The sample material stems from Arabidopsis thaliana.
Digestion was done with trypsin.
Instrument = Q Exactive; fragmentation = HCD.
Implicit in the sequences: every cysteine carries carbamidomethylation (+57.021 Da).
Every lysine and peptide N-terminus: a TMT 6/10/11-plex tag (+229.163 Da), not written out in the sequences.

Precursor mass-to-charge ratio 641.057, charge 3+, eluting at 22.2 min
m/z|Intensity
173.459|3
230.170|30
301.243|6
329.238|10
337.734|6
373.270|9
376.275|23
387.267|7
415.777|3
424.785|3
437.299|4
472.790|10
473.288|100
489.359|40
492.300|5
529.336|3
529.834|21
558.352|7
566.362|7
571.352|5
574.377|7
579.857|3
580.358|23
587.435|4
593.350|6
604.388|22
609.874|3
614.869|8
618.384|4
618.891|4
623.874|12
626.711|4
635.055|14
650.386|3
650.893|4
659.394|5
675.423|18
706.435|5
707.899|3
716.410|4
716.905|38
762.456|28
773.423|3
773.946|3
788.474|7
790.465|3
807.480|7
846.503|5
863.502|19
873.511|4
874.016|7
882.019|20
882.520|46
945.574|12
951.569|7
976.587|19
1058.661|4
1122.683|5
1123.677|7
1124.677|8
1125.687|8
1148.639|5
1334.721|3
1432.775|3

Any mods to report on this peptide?
None.

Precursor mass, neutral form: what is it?
Multiplying (m/z − 1.00728) by 3 gives a neutral mass of 1920.149 Da.

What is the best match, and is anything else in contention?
{"KSVGDLTSADLK": "secure, 99%"}

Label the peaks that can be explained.
tag ion at 230.170, b2++ at 337.734, y1 at 376.275, b3++ at 387.267, b4++ at 415.777, b5++ at 473.288, y2 at 489.359, b6++ at 529.834, b7-H2O++ at 571.352, b7++ at 580.358, y3 at 604.388, b8-H2O++ at 614.869, b8++ at 623.874, precursor-H2O+++ at 635.055, b9-H2O++ at 650.386, b9-H2O++ M+1 at 650.893, b9++ at 659.394, y4 at 675.423, b10-H2O++ at 707.899, b10++ at 716.905, y5 at 762.456, y6 at 863.502, b5 at 945.574, y7 at 976.587, b6 at 1058.661, y9 at 1148.639
Likely interfering peptide: VYTITPK/2 at m/z 640.40, with b2 at 492.300, y3 at 574.377, b3 at 593.350, b4 at 706.435, b5 at 807.480, y6 at 951.569